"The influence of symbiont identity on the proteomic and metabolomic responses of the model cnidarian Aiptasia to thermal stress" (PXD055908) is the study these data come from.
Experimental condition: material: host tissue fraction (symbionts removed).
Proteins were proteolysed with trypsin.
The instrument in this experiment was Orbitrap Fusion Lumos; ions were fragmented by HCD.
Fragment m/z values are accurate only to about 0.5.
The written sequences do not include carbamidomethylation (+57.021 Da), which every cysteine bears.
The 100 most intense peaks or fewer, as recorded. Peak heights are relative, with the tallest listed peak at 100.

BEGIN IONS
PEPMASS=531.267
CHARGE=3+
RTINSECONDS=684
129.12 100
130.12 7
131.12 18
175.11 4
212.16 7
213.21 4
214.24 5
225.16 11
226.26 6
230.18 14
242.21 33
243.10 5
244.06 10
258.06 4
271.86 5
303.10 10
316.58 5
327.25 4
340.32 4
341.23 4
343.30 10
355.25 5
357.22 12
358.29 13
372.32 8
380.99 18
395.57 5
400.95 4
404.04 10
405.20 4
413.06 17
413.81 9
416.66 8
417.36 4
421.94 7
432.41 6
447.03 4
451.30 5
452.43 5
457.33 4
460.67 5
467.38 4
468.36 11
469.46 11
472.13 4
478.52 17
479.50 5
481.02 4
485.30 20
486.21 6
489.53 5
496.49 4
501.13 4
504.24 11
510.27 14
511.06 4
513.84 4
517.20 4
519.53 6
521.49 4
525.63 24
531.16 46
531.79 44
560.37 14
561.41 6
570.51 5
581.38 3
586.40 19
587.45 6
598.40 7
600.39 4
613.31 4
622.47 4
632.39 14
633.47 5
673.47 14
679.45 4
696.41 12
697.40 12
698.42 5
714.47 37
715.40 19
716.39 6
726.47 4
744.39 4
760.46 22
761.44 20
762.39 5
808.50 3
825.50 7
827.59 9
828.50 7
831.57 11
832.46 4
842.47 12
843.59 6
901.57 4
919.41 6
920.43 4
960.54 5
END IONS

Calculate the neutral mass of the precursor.
1590.779 Da, calculated as (m/z − 1.00728) × 3.

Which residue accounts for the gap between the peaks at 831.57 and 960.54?
For a gap of 128.97, the match is glutamate (E), with residue mass 129.04.

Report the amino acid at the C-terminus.
R = arginine.

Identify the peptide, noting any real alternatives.
M(+15.99)REAQEASLQEKR
How sure: very strong

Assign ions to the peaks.
- 175.11: y1
- 432.41: y3
- 560.37: y4
- 673.47: y5
- 760.46: y6
- 380.99: y6²⁺
- 831.57: y7
- 960.54: y8
- 504.24: b4
- 632.39: b5
- 919.41: b8
- 525.63: precursor-H2O³⁺
- 561.41: y4 M+1
- 633.47: b5 M+1
- 920.43: b8 M+1

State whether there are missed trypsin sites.
Yes, 2; the enzyme did not cut after R2 and K12.

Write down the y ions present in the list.
y1, y3, y4, y5, y6, y7 and y8.

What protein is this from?
FERM domain-containing protein (A0A913X903), residues 325 to 337.